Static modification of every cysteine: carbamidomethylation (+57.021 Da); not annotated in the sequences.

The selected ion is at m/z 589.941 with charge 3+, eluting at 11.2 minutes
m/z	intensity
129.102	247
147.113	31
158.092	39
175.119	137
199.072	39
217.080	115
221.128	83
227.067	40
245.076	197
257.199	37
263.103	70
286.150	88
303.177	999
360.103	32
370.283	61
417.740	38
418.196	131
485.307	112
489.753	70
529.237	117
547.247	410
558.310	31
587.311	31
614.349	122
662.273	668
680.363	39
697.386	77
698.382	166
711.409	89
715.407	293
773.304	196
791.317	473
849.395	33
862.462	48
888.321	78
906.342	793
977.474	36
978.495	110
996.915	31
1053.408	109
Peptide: KKIDETFDEDEDQR [99%]
PTMs: none; Elemental formula: C73H114N20O31; Calculated mass: 1766.7959 Da; Share of listed intensity explained: 85%; From protein: CUE domain-containing protein (SMACR_06723, A0A8S8ZTC6); Location: 247-260; Measured neutral mass: 1766.801 Da
Assignments: b2²⁺ at 129.102; y1-NH3 at 158.092; y1 at 175.119; int. DE-CO at 217.080; int. DE-H2O at 227.067; int. DE at 245.076; b2 at 257.199; int. FD at 263.103; y2-NH3 at 286.150; y2 at 303.177; int. DED at 360.103; b3 at 370.283; b4 at 485.307; y4-H2O at 529.237; y4 at 547.247; b5 at 614.349; y5 at 662.273; b6-H2O at 697.386; b6 at 715.407; y6-H2O at 773.304; y6 at 791.317; b7 at 862.462; y7-H2O at 888.321; y7 at 906.342; y8 at 1053.408

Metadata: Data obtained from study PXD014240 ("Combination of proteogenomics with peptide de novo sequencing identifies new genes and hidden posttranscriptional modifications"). Species of origin: Sordaria macrospora. Sample conditions: strain: R19027 (wild type); genotype: wild type; genome: PRJNA391581; material: mycelium; time: 7 days; medium: BMM liquid medium; method: trypsin digestion, pH 8. The proteins were cleaved with trypsin.